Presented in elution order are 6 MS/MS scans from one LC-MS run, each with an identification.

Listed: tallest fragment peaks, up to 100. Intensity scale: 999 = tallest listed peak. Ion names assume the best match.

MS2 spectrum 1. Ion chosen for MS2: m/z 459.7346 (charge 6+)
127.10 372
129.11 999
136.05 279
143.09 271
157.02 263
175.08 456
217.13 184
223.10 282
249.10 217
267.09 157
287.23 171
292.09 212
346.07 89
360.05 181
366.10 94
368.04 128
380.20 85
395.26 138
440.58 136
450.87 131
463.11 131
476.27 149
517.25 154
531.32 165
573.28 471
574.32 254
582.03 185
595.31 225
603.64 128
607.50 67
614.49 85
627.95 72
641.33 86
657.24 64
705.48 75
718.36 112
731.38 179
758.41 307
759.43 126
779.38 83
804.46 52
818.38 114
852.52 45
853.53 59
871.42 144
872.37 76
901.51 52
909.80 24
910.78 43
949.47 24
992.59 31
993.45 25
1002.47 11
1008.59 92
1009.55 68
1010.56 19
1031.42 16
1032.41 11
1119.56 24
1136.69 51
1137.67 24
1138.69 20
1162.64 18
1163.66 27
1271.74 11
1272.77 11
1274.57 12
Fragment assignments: 175.08 (y1 +R), 476.27 (y4 +STI), 573.28 (y5 +P), 287.23 (y5(2+)), 758.41 (y7 +GK), 871.42 (y8 +I), 1008.59 (y9 +H), 1136.69 (y10 +Q), 157.02 (b2 +GV), 1119.56 (y10-NH3), 129.11 (a2), 657.24 (a7), 759.43 (y7 iso1), 872.37 (y8 iso1), 1009.55 (y9 iso1), 1137.67 (y10 iso1)
ID: GVAM[Oxidation]NPVEHPFGGGNHQHIGKPSTIR
Match probability: 90%
Molecular formula: C119H185N39O35S | Precursor neutral mass: 2752.364 Da

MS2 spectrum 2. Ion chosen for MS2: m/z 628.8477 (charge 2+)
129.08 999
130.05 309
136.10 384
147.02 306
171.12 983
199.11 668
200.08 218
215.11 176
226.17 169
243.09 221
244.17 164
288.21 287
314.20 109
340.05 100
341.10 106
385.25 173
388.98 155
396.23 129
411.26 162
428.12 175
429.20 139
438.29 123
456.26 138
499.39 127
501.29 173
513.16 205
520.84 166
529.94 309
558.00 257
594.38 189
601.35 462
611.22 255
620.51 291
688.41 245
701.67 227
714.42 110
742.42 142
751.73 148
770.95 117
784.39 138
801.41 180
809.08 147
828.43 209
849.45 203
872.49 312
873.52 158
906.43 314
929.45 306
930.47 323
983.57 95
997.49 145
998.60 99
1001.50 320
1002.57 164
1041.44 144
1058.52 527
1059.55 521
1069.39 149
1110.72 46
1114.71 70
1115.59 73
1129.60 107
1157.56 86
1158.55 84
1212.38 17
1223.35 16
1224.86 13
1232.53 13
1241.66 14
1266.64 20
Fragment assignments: 147.02 (y1 +K), 438.29 (y3 +YK), 594.38 (y5 +GV), 341.10 (y6(2+) +S), 828.43 (y7 +F), 929.45 (y8 +T), 1058.52 (y9 +E), 529.94 (y9(2+)), 1157.56 (y10 +V), 199.11 (b2 +VV), 429.20 (b4 +ET), 1110.72 (b10), 129.08 (y1-H2O), 411.26 (b4-H2O), 801.41 (b8-H2O), 171.12 (a2), 136.10 (imm(Y))
ID: VVETFSGVYKK
Match probability: 99%
Molecular formula: C59H93N13O17 | Precursor neutral mass: 1255.681 Da

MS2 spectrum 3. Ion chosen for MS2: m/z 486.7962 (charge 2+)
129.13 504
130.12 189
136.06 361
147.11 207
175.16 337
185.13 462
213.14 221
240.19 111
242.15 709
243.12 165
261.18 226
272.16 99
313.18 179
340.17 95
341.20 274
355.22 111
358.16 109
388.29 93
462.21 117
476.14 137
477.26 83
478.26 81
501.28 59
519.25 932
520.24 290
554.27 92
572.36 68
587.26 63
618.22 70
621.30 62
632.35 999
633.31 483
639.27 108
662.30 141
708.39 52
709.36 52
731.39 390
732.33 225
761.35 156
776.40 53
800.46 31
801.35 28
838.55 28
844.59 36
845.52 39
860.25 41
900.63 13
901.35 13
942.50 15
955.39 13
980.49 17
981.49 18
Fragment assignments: 175.16 (y1 +R), 462.21 (y4 +SSL), 519.25 (y5 +G), 632.35 (y6 +L), 731.39 (y7 +V), 844.59 (y8 +L), 129.13 (b2 +GA), 242.15 (b3 +L), 341.20 (b4 +V), 358.16 (y3-NH3), 501.28 (y5-H2O), 313.18 (a4), 520.24 (y5 iso1), 633.31 (y6 iso1), 732.33 (y7 iso1)
ID: GALVLGSSLR
Match probability: 98%
Molecular formula: C42H77N13O13 | Precursor neutral mass: 971.578 Da

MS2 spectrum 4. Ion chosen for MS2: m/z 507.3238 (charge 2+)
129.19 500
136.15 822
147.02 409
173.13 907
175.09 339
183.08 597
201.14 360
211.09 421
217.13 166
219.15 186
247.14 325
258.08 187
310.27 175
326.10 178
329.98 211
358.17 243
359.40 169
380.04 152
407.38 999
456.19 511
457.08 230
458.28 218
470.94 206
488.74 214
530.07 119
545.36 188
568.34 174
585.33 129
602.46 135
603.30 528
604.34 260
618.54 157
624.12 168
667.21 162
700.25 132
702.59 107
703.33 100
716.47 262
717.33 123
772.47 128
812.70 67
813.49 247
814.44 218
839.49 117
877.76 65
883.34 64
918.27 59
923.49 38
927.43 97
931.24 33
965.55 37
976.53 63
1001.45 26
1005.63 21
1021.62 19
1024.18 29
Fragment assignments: 147.02 (y1 +K), 456.19 (y4 +PLV), 603.30 (y5 +F), 716.47 (y6 +L), 813.49 (y7 +P), 407.38 (y7(2+)), 201.14 (b2 +SL), 585.33 (y5-H2O), 183.08 (b2-H2O), 173.13 (a2), 839.49 (a8), 604.34 (y5 iso1), 717.33 (y6 iso1)
ID: SLPLFPLVK
Match probability: 95%
Molecular formula: C51H84N10O11 | Precursor neutral mass: 1012.633 Da

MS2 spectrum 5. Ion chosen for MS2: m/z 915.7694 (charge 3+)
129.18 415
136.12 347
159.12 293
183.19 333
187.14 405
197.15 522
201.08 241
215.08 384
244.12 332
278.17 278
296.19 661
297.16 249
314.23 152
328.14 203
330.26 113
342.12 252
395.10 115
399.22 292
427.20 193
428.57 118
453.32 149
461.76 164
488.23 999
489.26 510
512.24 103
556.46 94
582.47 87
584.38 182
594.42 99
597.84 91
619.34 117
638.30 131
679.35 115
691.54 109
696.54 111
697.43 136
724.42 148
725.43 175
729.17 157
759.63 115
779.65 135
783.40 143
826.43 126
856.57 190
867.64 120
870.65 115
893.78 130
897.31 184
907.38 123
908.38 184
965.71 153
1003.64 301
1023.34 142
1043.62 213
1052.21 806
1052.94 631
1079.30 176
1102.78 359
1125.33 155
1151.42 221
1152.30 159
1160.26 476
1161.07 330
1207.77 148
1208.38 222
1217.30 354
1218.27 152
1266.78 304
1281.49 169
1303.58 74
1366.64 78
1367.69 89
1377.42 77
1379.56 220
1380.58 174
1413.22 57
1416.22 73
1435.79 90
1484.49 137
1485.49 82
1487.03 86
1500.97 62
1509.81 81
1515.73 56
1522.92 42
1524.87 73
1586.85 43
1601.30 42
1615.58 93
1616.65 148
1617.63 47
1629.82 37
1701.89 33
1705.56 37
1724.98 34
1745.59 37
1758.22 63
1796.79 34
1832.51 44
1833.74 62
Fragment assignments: 278.17 (y2 +MK), 488.23 (y4 +PI), 619.34 (y5 +M), 908.38 (y7 +CW), 1151.42 (y9 +EN), 1379.56 (y11 +NN), 1629.82 (y13 +HI), 582.47 (y14(3+) +D), 1003.64 (y17(2+) +GFG), 1052.21 (y18(2+) +P), 1102.78 (y19(2+) +T), 1160.26 (y20(2+) +D), 215.08 (b2 +LT), 314.23 (b3 +V), 427.20 (b4 +I), 1366.64 (b13), 129.18 (y1-H2O), 197.15 (b2-H2O), 296.19 (b3-H2O), 187.14 (a2), 399.22 (a4 or b8(2+)), 159.12 (imm(W)), 1152.30 (y9 iso1), 1380.58 (y11 iso1)
ID: LTVIDTPGFGDHINNENCWMPIMK
Match probability: 98%
Molecular formula: C121H185N31O36S3 | Precursor neutral mass: 2744.286 Da

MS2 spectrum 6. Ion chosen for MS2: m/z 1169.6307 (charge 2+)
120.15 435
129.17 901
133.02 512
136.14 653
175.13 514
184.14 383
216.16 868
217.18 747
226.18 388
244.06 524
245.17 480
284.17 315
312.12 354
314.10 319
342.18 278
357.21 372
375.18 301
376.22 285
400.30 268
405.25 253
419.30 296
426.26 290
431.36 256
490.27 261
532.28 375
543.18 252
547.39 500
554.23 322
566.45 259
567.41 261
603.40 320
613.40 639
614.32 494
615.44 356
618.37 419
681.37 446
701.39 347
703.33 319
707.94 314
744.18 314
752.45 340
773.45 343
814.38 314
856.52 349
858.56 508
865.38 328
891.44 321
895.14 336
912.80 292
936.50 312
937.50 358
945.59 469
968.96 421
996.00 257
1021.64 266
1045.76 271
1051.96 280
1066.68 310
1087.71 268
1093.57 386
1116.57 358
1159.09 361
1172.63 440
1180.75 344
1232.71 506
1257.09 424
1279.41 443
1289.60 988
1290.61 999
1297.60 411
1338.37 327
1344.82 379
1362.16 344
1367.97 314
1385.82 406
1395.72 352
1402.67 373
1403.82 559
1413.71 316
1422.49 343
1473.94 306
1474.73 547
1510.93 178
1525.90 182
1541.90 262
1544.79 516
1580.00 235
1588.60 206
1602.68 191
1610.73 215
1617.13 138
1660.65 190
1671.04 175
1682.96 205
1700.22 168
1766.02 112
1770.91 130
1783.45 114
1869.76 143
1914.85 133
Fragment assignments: 547.39 (y5), 858.56 (y8 +PTI), 945.59 (y9 +S), 1232.71 (y12 +GTE), 1289.60 (y13 +G), 1402.67 (y14 +L), 1473.94 (y15 +A), 1544.79 (y16 +A), 1770.91 (y18 +LL), 405.25 (b4), 681.37 (b6 +YL), 936.50 (b9 +LAA), 129.17 (y1-H2O), 1021.64 (a10), 1290.61 (y13 iso1)
ID: YVAAYLLAALGGTESPTIADLTK
Match probability: 98%
Molecular formula: C107H172N24O34 | Precursor neutral mass: 2337.247 Da

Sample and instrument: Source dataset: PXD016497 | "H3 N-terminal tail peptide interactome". The origin of the sample is Xenopus laevis. Recorded for this sample: material: egg extract; extract: biotinylated H3.3 N-terminal tail peptide pull-down, streptavidin beads. Digestion: trypsin. Spectra were recorded on Orbitrap Fusion using HCD fragmentation. Low-resolution MS/MS; allow 0.5 m/z on fragment masses.